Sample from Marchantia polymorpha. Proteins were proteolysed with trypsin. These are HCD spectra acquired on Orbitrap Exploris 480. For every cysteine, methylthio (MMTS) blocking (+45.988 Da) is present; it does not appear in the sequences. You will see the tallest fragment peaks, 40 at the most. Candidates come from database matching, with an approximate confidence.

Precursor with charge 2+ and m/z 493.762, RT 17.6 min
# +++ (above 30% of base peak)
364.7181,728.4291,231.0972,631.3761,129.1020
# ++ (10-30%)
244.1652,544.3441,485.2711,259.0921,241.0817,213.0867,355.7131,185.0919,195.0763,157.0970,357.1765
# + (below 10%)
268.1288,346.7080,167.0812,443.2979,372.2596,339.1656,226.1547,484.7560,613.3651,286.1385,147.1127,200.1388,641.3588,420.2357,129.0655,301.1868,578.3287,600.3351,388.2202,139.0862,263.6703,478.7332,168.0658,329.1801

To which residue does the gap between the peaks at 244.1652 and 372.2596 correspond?
The gap is 128.0944, which matches lysine (K), residue mass 128.0950.

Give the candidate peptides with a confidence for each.
- EEPSTAKPK: 0.99

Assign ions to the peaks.
147.1127 y1 | 244.1652 y2 | 372.2596 y3 | 443.2979 y4 | 544.3441 y5 | 631.3761 y6 | 728.4291 y7 | 364.7181 y7++ | 259.0921 b2 | 129.1020 y1-H2O | 226.1547 y2-H2O | 263.6703 y5-H2O++ | 613.3651 y6-H2O | 355.7131 y7-H2O++ | 420.2357 y8-H2O++ | 241.0817 b2-H2O | 231.0972 a2 | 484.7560 p-H2O++ | 157.0970 int(PS-CO) | 167.0812 int(PS-H2O) | 185.0919 int(PS) | 200.1388 int(AK) | 268.1288 int(PST-H2O) | 286.1385 int(PST) | 301.1868 int(TAK) | 357.1765 int(PSTA) | 388.2202 int(STAK) | 485.2711 int(PSTAK)

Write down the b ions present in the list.
b2.